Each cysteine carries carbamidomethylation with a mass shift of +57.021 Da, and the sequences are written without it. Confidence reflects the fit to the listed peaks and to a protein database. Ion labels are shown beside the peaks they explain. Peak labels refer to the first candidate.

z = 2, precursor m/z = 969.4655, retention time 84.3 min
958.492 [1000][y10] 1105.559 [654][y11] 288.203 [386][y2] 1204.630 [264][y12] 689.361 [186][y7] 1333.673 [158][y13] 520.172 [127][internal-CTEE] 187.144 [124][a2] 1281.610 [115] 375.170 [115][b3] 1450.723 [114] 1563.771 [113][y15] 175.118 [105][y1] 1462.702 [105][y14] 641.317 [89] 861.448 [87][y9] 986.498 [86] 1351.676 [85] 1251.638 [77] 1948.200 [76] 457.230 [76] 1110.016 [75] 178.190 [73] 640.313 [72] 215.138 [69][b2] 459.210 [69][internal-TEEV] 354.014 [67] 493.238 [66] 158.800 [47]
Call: TLCTEEVFPTAGAGTDLR [0.99]
Modifications: only the fixed ones; Theoretical neutral mass: 1936.9200 Da; Error: -1.9 ppm; Bond coverage: 11 of 17; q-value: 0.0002; Protein: NADH-ubiquinone oxidoreductase 75 kDa subunit, mitochondrial (NDUFS1, P28331); Position in protein: 365-382; Taxon: Homo sapiens; Neutral mass: 1936.916 Da; Termini: one end was not made by the enzyme; Stretches of unproven order: T1-L2, T10-A11, G12-D16

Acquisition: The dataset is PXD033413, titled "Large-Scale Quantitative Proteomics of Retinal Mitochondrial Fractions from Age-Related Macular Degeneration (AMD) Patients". The sample was obtained from Homo sapiens. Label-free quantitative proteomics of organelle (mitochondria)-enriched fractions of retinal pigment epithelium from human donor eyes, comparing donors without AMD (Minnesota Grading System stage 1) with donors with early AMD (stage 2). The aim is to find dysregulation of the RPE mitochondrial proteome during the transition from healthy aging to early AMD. The digest was prepared with trypsin. Instrument for these spectra: Orbitrap Fusion Lumos.